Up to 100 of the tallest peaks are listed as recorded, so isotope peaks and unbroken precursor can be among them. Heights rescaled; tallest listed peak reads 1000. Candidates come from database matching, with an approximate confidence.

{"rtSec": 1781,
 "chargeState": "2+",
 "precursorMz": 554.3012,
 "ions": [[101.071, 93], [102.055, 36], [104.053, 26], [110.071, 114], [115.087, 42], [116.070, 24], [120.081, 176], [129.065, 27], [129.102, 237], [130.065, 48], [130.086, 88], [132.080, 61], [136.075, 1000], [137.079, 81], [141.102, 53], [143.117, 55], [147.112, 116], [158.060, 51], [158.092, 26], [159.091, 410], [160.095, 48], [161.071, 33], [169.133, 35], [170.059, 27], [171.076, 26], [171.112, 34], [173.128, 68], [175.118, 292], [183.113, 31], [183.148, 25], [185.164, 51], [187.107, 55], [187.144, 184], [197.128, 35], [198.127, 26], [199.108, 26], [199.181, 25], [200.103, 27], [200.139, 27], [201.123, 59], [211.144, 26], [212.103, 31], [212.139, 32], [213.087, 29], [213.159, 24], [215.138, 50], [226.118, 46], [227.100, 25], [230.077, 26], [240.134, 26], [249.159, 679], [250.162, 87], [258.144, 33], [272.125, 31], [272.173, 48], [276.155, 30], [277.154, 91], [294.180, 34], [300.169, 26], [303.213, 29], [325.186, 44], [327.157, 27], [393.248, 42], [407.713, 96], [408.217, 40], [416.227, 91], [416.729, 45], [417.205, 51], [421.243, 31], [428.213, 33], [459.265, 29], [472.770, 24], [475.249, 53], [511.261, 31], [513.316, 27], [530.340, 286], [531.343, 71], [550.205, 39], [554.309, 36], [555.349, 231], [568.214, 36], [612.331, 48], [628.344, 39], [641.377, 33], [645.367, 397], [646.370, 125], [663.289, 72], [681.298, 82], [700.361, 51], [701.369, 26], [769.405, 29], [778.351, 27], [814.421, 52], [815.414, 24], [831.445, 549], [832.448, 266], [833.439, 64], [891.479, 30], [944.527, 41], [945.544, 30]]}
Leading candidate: YLWN[Deamidated]NIKR - almost certain, 99%
Modifications: deamidation on N4
Chemical formula: C52H78N14O13
Error: +0.5 ppm
Matched intensity: 58%
Backbone bonds with an ion: 6 of 7
From protein: Calpain small subunit 1 (CAPNS1, P04632)
Neutral mass: 1106.588 Da
Assignments:
ion	m/z
imm. Y	136.075
imm. Y isotope	137.079
y1-NH3	158.092
imm. W	159.091
imm. W isotope	160.095
y1	175.118
internal N[Deamidated]N	230.077
a2	249.159
a2 isotope	250.162
internal LW-CO	272.173
b2	277.154
internal LW	300.169
y2	303.213
y6-NH3++	407.713
y6-NH3++ isotope	408.217
y6++	416.227
y6++ isotope	416.729
y7++	472.770
y4-NH3	513.316
y4	530.340
y4 isotope	531.343
y5-NH3	628.344
y5	645.367
y5 isotope	646.370
y6-NH3	814.421
y6	831.445
y6 isotope	832.448
y7	944.527

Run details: The sample was taken from Homo sapiens. Conditions of this sample: run type: fraction series; strain: MHCC97H; material: cells; health: hepatocellular carcinoma; method: Q Exactive, data-dependent LC-MS/MS. Dissociation method: HCD.